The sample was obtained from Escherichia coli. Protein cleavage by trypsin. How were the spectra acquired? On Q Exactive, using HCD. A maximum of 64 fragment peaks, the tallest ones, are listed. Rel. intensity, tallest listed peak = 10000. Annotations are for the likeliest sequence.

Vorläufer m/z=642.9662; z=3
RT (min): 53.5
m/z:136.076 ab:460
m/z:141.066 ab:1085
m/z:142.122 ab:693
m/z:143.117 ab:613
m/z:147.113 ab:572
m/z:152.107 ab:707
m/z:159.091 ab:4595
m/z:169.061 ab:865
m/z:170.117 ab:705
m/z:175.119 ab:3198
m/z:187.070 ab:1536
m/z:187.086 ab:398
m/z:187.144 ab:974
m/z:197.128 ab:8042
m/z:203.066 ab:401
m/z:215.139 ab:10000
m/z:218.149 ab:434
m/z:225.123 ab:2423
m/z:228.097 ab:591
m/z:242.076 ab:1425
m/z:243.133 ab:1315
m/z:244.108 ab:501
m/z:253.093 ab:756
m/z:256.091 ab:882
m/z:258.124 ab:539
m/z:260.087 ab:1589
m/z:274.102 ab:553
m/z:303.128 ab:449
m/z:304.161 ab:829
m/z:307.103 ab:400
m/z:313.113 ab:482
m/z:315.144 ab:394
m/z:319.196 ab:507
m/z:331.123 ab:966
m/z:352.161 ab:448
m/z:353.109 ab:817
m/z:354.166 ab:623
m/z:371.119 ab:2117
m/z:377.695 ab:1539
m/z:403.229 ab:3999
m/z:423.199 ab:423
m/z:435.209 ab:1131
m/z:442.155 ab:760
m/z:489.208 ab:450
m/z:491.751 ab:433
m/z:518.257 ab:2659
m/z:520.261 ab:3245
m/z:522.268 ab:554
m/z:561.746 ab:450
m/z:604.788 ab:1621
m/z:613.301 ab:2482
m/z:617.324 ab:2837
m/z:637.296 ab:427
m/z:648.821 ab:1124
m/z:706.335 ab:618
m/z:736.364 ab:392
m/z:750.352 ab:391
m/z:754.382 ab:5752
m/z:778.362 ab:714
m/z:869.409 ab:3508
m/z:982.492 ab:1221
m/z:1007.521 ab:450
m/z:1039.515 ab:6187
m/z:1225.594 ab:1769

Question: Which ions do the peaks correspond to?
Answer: y1 +R at 175.119; y2 +E at 304.161; y3 +V at 403.229; y4 +D at 518.257; y5 +V at 617.324; y6 +H at 754.382; y6^2+ at 377.695; y7 +D at 869.409; y7^2+ at 435.209; y8 +L at 982.492; y8^2+ at 491.751; y9 +G at 1039.515; y9^2+ at 520.261; y10 +W at 1225.594; y10^2+ at 613.301; y11^2+ +A at 648.821; y12^2+ +D at 706.335; y14^2+ +GS at 778.362; b2 +EL at 243.133; y10-NH3^2+ at 604.788; b2-H2O at 225.123; b3-H2O at 354.166; a2 at 215.139; prec-NH3^3+ at 637.296; int EG-H2O at 169.061; int EG at 187.070; int SD at 203.066; int GSD-H2O at 242.076; int WG at 244.108; int DH at 253.093; int EGS-H2O at 256.091; int AW at 258.124; int GSD at 260.087; int EGS at 274.102; int AWG at 315.144; int GSDA at 331.123; int DHV at 352.161; int GLDH at 423.199; imm. W at 159.091

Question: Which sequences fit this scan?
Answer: ELEGSDAWGLDHVDVER
Reliability: 99%

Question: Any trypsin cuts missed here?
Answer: The peptide contains none.

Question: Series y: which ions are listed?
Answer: y1, y2, y3, y4, y5, y6, y7, y8, y9, y10, y11, y12 and y14.

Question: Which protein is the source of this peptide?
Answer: Putative oxidoreductase YgfK (ygfK, Q8XD75), residues 404 to 420.

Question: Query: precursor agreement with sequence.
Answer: Compared with the calculated m/z (642.9658), the error amounts to +0.6 ppm.